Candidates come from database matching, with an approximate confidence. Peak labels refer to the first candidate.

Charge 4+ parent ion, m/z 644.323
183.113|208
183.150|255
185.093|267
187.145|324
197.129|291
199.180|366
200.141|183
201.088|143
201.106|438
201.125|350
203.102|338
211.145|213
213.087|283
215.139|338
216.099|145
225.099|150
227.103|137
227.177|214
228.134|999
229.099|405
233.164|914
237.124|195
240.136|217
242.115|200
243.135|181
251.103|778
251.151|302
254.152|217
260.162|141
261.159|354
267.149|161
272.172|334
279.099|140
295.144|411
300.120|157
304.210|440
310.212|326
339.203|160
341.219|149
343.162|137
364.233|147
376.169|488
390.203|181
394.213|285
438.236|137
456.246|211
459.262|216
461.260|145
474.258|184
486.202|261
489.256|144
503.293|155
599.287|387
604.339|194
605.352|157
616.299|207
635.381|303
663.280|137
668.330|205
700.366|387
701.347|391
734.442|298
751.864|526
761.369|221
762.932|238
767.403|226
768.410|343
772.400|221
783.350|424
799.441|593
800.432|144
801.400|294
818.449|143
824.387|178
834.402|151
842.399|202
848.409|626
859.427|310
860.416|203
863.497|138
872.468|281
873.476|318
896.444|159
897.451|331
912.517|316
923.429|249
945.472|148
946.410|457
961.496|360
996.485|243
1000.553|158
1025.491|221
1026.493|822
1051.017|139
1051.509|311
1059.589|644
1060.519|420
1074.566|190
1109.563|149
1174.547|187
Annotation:
  390.203 y3
  616.299 y5
  772.400 y6
  859.427 y7
  996.485 y8
  1109.563 y9
  701.347 y11(2+)
  751.864 y12(2+)
  801.400 y13(2+)
  1051.017 y18(2+)
  203.102 b2
  474.258 b5
  860.416 b9
  185.093 b2-H2O
  242.115 b3-H2O
  343.162 b4-H2O
  456.246 b5-H2O
  668.330 b7-H2O
  842.399 b9-H2O
Shortlist:
- TTGTLPDSSLVTYELHSRPEQDK: 0.99
Elemental formula: C110H176N30O41
Matched intensity: 16%
Bond coverage: 12 of 22
Protein: Dynactin subunit 2 (DCTN2, A0A8I3WML0)
Location: 197-219

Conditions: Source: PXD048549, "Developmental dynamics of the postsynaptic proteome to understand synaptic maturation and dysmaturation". The study covers Callithrix jacchus and Mus musculus. Experimental condition: health: normal; time: adult; extract: postsynaptic density fraction. The peptides result from digestion with trypsin. The mass spectrometer used was Q Exactive HF-X, with HCD as the fragmentation method.